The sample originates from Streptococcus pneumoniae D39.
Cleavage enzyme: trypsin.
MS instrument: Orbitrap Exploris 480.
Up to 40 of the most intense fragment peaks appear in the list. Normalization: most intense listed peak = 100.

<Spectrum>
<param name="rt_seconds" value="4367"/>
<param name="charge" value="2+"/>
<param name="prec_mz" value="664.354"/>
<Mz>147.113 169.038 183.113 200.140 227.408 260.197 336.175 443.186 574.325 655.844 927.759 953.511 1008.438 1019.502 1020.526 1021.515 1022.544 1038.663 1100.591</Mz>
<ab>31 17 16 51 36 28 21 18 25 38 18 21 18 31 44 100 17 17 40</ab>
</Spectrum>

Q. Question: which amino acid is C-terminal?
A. Lysine [K].

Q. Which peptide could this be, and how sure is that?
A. QVFEHLNAELK (0.99)

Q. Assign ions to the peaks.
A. y1 (147.11); y2 (260.20); y5 (574.33); y8 (953.51); y9 (1100.59); a2 (200.14); precursor-NH3++ (655.84)

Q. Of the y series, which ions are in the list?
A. y1, y2, y5, y8 and y9.